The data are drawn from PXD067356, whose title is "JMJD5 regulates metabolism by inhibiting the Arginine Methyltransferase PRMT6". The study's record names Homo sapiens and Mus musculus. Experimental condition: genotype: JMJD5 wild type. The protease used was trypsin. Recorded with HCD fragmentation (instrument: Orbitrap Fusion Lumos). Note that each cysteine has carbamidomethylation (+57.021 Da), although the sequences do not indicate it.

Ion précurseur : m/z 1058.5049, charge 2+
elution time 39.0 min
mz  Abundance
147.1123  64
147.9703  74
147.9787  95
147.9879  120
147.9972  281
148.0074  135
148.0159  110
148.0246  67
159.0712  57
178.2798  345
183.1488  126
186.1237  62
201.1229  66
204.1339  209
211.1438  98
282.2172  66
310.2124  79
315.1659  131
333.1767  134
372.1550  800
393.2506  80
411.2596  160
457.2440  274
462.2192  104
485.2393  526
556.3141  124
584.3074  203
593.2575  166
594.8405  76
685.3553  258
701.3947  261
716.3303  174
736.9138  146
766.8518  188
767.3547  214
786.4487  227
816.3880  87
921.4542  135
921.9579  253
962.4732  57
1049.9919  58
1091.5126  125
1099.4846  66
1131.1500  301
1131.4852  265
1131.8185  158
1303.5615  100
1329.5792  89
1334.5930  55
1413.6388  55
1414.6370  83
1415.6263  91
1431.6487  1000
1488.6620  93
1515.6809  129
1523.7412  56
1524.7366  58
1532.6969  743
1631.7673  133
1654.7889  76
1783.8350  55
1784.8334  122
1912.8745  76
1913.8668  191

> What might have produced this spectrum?
(-17.03)-QYPLVTPNEERNVMEEGK
Confidence: 99%

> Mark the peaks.
147.1123: y1
183.1488: PL-CO internal
186.1237: y2-H2O
201.1229: VT internal
204.1339: y2
211.1438: PL internal
310.2124: PLV internal
315.1659: y3-H2O
333.1767: y3
372.1550: b3
411.2596: PLVT internal
457.2440: a4
462.2192: y4
485.2393: b4
556.3141: a5
584.3074: b5
593.2575: y5
685.3553: b6
716.3303: y12(2+)
766.8518: y13(2+)
767.3547: y13(2+) 13C
816.3880: y14(2+)
921.4542: y16(2+)
921.9579: y16(2+) 13C
962.4732: y8
1049.9919: parent-NH3(2+)
1091.5126: y9
1334.5930: y11
1413.6388: y12-H2O
1414.6370: y12-NH3
1431.6487: y12
1515.6809: y13-NH3
1523.7412: b13
1524.7366: b13 13C
1532.6969: y13
1631.7673: y14
1654.7889: b14
1783.8350: b15
1912.8745: b16

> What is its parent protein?
Coatomer subunit beta' (COPB2, P35606, Homo sapiens), residues 823 to 840.

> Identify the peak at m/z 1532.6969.
The m/z 1532.6969 peak is y13, meaning the last 13 residues (TPNEERNVMEEGK), charge 1+.

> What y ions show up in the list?
y1, y2, y3, y4, y5, y8, y9, y11, y12, y13, y14 and y16.

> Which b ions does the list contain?
b3, b4, b5, b6, b13, b14, b15 and b16.